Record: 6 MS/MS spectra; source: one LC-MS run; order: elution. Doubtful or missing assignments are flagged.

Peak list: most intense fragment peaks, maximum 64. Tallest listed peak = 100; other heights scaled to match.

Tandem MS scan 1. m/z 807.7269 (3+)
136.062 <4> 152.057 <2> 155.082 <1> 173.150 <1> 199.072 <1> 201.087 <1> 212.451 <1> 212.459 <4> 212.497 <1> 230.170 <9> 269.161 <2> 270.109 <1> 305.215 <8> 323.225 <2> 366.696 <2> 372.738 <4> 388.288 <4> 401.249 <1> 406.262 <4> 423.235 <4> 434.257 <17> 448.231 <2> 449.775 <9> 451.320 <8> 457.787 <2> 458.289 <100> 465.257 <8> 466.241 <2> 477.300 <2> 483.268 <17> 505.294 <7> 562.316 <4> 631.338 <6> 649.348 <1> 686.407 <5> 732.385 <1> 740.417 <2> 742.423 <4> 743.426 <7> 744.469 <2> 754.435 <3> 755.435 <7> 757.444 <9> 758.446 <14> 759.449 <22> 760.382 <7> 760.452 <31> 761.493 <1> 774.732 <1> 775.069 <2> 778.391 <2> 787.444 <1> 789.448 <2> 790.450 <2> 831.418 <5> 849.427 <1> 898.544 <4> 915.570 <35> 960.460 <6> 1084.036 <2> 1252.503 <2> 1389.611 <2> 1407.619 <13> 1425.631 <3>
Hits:
* [TMTpro]-EAGSEAES[Phospho]SSADPGPGRK[TMTpro] picked at isotope +1 | 0.45
* [TMTpro]-EAGSEAESS[Phospho]SADPGPGRK[TMTpro] picked at isotope +1 | 0.30
* [TMTpro]-EAGSEAESSS[Phospho]ADPGPGRK[TMTpro] picked at isotope +1 | 0.25
Localization is not certain.
Precursor neutral mass: 2420.159 Da (M+1 peak)
What each peak is for the leading candidate:
136.062 <4>(?) 152.057 <2>(?) 155.082 <1>(int(PG)) 173.150 <1>(?) 199.072 <1>(?) 201.087 <1>(int(EA)) 212.451 <1>(?) 212.459 <4>(?) 212.497 <1>(?) 230.170 <9>(?) 269.161 <2>(?) 270.109 <1>(int(DPG)) 305.215 <8>(cleaved tag) 323.225 <2>(?) 366.696 <2>(?) 372.738 <4>(y4-NH3++) 388.288 <4>(?) 401.249 <1>(y5-NH3++) 406.262 <4>(a1) 423.235 <4>(?) 434.257 <17>(b1) 448.231 <2>(?) 449.775 <9>(y6-NH3++) 451.320 <8>(y1) 457.787 <2>(?) 458.289 <100>(y6++) 465.257 <8>(int(PGPGR)) 466.241 <2>(?) 477.300 <2>(a2) 483.268 <17>(?) 505.294 <7>(b2) 562.316 <4>(b3) 631.338 <6>(b4-H2O) 649.348 <1>(b4) 686.407 <5>(?) 732.385 <1>(?) 740.417 <2>(?) 742.423 <4>(?) 743.426 <7>(?) 744.469 <2>(y4-NH3) 754.435 <3>(?) 755.435 <7>(?) 757.444 <9>(?) 758.446 <14>(?) 759.449 <22>(?) 760.382 <7>(b5-H2O) 760.452 <31>(?) 761.493 <1>(y4) 774.732 <1>(parent-H3PO4+++) 775.069 <2>(parent-H3PO4+++ isotope) 778.391 <2>(b5) 787.444 <1>(?) 789.448 <2>(?) 790.450 <2>(?) 831.418 <5>(b6-H2O) 849.427 <1>(b6) 898.544 <4>(y6-NH3) 915.570 <35>(y6) 960.460 <6>(b7-H2O) 1084.036 <2>(?) 1252.503 <2>(?) 1389.611 <2>(?) 1407.619 <13>(b12-H3PO4) 1425.631 <3>(?)

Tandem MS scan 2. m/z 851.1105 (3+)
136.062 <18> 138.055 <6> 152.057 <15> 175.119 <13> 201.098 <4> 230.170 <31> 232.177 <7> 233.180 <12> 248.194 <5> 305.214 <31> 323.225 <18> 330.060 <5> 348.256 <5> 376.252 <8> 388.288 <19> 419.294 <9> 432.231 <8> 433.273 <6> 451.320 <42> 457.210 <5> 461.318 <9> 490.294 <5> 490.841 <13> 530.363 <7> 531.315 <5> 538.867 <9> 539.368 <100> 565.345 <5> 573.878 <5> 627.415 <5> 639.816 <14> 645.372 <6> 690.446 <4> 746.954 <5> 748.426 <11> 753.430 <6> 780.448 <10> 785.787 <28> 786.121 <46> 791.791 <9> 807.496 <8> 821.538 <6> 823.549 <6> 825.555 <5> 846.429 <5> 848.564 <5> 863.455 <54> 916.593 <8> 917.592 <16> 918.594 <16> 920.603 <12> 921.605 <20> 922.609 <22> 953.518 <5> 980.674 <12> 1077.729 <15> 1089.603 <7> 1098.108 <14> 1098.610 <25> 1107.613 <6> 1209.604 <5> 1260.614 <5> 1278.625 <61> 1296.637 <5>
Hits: unidentified
Precursor neutral mass: 2550.310 Da

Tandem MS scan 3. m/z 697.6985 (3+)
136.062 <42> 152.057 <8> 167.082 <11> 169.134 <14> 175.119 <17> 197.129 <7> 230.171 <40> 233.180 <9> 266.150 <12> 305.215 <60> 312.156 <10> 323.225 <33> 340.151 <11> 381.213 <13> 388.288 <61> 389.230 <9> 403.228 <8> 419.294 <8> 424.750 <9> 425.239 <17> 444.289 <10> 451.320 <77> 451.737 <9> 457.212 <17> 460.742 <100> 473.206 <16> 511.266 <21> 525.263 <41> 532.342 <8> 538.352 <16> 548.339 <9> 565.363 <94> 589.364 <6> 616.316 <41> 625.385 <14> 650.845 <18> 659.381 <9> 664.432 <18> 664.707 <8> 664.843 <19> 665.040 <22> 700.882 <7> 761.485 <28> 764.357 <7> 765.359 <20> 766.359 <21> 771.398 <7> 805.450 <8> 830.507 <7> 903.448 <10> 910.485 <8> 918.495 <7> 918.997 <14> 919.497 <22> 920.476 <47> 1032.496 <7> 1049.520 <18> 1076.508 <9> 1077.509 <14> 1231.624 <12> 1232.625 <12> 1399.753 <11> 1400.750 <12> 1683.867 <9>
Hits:
* [TMTpro]-RSQEDEIS[Phospho]PVNK[TMTpro] picked at isotope +1 | 0.99
Calculated mass: 2089.0702 Da
Cleavages seen: 7 of 11
Precursor neutral mass: 2090.074 Da (M+1 peak)
Residues the ladder does not order: R1-E4, I7-S8
What each peak is:
136.062 <42>(?) 152.057 <8>(?) 167.082 <11>(?) 169.134 <14>(int(PV-CO)) 175.119 <17>(?) 197.129 <7>(int(PV)) 230.171 <40>(?) 233.180 <9>(?) 266.150 <12>(?) 305.215 <60>(cleaved tag) 312.156 <10>(?) 323.225 <33>(?) 340.151 <11>(?) 381.213 <13>(?) 388.288 <61>(?) 389.230 <9>(?) 403.228 <8>(b4++) 419.294 <8>(?) 424.750 <9>(?) 425.239 <17>(?) 444.289 <10>(?) 451.320 <77>(y1) 451.737 <9>(b5-H2O++) 457.212 <17>(?) 460.742 <100>(b5++) 473.206 <16>(?) 511.266 <21>(?) 525.263 <41>(b6++) 532.342 <8>(?) 538.352 <16>(?) 548.339 <9>(?) 565.363 <94>(y2) 589.364 <6>(?) 616.316 <41>(b8-H3PO4++) 625.385 <14>(?) 650.845 <18>(?) 659.381 <9>(b3-NH3) 664.432 <18>(y3) 664.707 <8>(parent-H3PO4+++) 664.843 <19>(b9-H3PO4++) 665.040 <22>(parent-H3PO4+++ isotope) 700.882 <7>(?) 761.485 <28>(y4) 764.357 <7>(?) 765.359 <20>(?) 766.359 <21>(?) 771.398 <7>(b11-H3PO4++) 805.450 <8>(b4) 830.507 <7>(y5-H3PO4) 903.448 <10>(b5-NH3) 910.485 <8>(?) 918.495 <7>(?) 918.997 <14>(?) 919.497 <22>(?) 920.476 <47>(b5) 1032.496 <7>(b6-NH3) 1049.520 <18>(b6) 1076.508 <9>(?) 1077.509 <14>(?) 1231.624 <12>(b8-H3PO4) 1232.625 <12>(b8-H3PO4 isotope) 1399.753 <11>(?) 1400.750 <12>(?) 1683.867 <9>(?)

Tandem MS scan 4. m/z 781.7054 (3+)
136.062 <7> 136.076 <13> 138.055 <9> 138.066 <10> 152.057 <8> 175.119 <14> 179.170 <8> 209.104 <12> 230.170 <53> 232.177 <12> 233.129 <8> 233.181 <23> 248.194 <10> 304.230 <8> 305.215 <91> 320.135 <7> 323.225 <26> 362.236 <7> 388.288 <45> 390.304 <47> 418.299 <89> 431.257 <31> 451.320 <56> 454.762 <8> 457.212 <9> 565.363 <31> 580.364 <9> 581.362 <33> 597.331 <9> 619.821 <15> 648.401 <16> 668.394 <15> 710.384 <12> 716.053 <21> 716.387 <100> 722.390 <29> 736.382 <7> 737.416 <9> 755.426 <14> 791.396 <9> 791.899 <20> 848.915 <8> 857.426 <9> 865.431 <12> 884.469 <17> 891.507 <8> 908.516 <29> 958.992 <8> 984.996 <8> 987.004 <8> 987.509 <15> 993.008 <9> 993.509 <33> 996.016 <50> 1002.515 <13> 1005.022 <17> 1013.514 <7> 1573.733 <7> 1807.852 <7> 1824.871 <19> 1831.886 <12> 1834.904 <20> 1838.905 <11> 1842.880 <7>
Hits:
* [TMTpro]-LYSSEES[Phospho]RPYT[Phospho]NK[TMTpro] picked at isotope +1 | 0.98
Calculated mass: 2341.0890 Da
Cleavages seen: 8 of 12
Precursor neutral mass: 2342.094 Da (M+1 peak)
Residues the ladder does not order: S7-T11
What each peak is:
136.062 <7>(?) 136.076 <13>(imm. Y) 138.055 <9>(?) 138.066 <10>(?) 152.057 <8>(?) 175.119 <14>(?) 179.170 <8>(?) 209.104 <12>(?) 230.170 <53>(?) 232.177 <12>(?) 233.129 <8>(?) 233.181 <23>(?) 248.194 <10>(?) 304.230 <8>(?) 305.215 <91>(cleaved tag) 320.135 <7>(?) 323.225 <26>(?) 362.236 <7>(?) 388.288 <45>(?) 390.304 <47>(a1) 418.299 <89>(b1) 431.257 <31>(?) 451.320 <56>(y1) 454.762 <8>(y5-H3PO4++) 457.212 <9>(?) 565.363 <31>(y2) 580.364 <9>(?) 581.362 <33>(b2) 597.331 <9>(?) 619.821 <15>(b8-H3PO4++) 648.401 <16>(y3-H3PO4) 668.394 <15>(b3) 710.384 <12>(?) 716.053 <21>(?) 716.387 <100>(?) 722.390 <29>(?) 736.382 <7>(?) 737.416 <9>(b4-H2O) 755.426 <14>(b4) 791.396 <9>(?) 791.899 <20>(?) 848.915 <8>(?) 857.426 <9>(?) 865.431 <12>(?) 884.469 <17>(b5) 891.507 <8>(?) 908.516 <29>(y5-H3PO4) 958.992 <8>(?) 984.996 <8>(?) 987.004 <8>(?) 987.509 <15>(?) 993.008 <9>(?) 993.509 <33>(?) 996.016 <50>(?) 1002.515 <13>(?) 1005.022 <17>(?) 1013.514 <7>(b6) 1573.733 <7>(?) 1807.852 <7>(?) 1824.871 <19>(?) 1831.886 <12>(?) 1834.904 <20>(?) 1838.905 <11>(?) 1842.880 <7>(?)

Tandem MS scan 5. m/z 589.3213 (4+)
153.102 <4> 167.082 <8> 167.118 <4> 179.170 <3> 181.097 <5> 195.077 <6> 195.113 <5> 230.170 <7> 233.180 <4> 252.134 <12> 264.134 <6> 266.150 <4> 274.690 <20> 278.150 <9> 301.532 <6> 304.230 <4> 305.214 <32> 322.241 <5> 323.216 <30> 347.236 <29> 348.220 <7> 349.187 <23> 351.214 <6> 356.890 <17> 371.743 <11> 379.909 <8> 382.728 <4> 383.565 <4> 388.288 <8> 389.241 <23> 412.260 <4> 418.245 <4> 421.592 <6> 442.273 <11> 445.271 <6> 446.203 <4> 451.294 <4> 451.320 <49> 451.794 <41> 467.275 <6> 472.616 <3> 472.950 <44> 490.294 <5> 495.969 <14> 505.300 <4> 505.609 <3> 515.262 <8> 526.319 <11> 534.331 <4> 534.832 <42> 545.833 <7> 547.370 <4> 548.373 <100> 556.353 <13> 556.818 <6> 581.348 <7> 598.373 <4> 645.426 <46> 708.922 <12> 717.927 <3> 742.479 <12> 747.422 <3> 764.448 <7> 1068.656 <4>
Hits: not identified
Precursor neutral mass: 2353.256 Da

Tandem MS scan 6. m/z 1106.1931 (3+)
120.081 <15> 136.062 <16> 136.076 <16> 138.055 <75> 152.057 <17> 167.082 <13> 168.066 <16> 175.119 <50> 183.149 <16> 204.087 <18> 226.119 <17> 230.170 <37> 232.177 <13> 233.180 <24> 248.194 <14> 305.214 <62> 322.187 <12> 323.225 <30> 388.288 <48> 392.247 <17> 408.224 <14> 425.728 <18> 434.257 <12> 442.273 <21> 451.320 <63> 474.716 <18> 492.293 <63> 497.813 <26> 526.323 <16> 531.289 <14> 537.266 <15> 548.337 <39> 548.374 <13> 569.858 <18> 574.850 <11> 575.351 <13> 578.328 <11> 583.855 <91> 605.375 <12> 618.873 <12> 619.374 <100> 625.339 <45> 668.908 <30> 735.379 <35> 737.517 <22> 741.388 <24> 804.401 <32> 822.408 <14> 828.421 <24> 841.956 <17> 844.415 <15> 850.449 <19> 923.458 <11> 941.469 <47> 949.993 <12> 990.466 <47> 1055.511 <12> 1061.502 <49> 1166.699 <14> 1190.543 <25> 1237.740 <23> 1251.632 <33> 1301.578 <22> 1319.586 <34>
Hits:
* [TMTpro]-K[TMTpro]QETAAVC[Carbamidomethyl]GETDEEAGES[Phospho]GGEGIFR picked at isotope +1 | 0.90
Calculated mass: 3314.5259 Da
Cleavages seen: 13 of 24
Precursor neutral mass: 3315.557 Da (M+1 peak)
Residues the ladder does not order: Q2-E3, C8-E10, T11-D12, E13-S18, G20-E21, G22-I23
What each peak is:
120.081 <15>(imm. F) 136.062 <16>(?) 136.076 <16>(?) 138.055 <75>(?) 152.057 <17>(?) 167.082 <13>(?) 168.066 <16>(?) 175.119 <50>(y1) 183.149 <16>(?) 204.087 <18>(?) 226.119 <17>(?) 230.170 <37>(?) 232.177 <13>(?) 233.180 <24>(?) 248.194 <14>(?) 305.214 <62>(cleaved tag) 322.187 <12>(y2) 323.225 <30>(?) 388.288 <48>(?) 392.247 <17>(?) 408.224 <14>(?) 425.728 <18>(?) 434.257 <12>(?) 442.273 <21>(?) 451.320 <63>(?) 474.716 <18>(?) 492.293 <63>(y4) 497.813 <26>(b3++) 526.323 <16>(?) 531.289 <14>(?) 537.266 <15>(?) 548.337 <39>(b4++) 548.374 <13>(?) 569.858 <18>(?) 574.850 <11>(b5-H2O++) 575.351 <13>(b5-H2O++ isotope) 578.328 <11>(?) 583.855 <91>(b5++) 605.375 <12>(?) 618.873 <12>(?) 619.374 <100>(b6++) 625.339 <45>(?) 668.908 <30>(b7++) 735.379 <35>(y7) 737.517 <22>(b1) 741.388 <24>(?) 804.401 <32>(y8-H3PO4) 822.408 <14>(?) 828.421 <24>(?) 841.956 <17>(b10++) 844.415 <15>(?) 850.449 <19>(?) 923.458 <11>(?) 941.469 <47>(?) 949.993 <12>(b12++) 990.466 <47>(y10-H3PO4) 1055.511 <12>(?) 1061.502 <49>(y11-H3PO4) 1166.699 <14>(b5) 1190.543 <25>(y12-H3PO4) 1237.740 <23>(b6) 1251.632 <33>(?) 1301.578 <22>(?) 1319.586 <34>(b19++)

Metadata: Sample origin: Mus musculus. The sample: run type: fraction series; material: leukemia cells from xenograft; health: CRLF2-rearranged Ph-like B-cell acute lymphoblastic leukemia; treatment: ruxolitinib in vivo; extract: TiO2 phosphopeptide enrichment; mixed channels: ruxolitinib 0, 3, 7, 28, 56 days in two xenograft models; fraction: 17. Enzymatic digestion was performed using trypsin. Which instrument and fragmentation? Q Exactive HF and HCD.